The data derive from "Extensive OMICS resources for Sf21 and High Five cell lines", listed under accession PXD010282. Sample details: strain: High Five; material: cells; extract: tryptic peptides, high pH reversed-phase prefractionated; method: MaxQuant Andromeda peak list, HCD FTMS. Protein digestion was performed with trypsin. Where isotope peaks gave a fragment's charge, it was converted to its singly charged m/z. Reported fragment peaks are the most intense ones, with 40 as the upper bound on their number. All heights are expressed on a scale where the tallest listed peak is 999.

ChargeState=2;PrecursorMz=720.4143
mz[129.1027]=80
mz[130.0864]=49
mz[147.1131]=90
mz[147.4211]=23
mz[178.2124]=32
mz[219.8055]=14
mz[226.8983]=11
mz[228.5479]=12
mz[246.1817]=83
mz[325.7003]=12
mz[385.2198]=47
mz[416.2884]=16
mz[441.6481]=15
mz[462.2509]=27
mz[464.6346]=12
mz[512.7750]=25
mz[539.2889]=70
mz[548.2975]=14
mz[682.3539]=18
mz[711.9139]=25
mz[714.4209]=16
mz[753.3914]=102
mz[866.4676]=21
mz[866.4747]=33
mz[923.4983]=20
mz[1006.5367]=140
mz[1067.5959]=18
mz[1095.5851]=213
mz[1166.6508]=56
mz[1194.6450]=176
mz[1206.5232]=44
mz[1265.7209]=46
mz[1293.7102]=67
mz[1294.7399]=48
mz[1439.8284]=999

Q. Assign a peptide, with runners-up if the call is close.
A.
* RVEPAEALGTAVVK - high

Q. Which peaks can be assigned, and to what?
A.
ion	m/z
y1	147.11
y2	246.18
y4	416.29
b3	385.22
b6	682.35
b7	753.39
b8	866.47
b9	923.50
b9²⁺	462.25
b10²⁺	512.78
b11	1095.59
b11²⁺	548.30
b12	1194.65
b13	1293.71
y1-H2O	129.10
y1-NH3	130.09
y12-H2O	1166.65
y13-H2O	1265.72
b10-H2O	1006.54
b11-H2O²⁺	539.29
precursor	1439.83

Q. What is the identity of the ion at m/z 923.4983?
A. The identity of the m/z 923.4983 peak is b9: the first 9 residues (RVEPAEALG), charge 1+.

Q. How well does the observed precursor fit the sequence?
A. The calculated m/z is 720.4145, so the error is -0.2 ppm.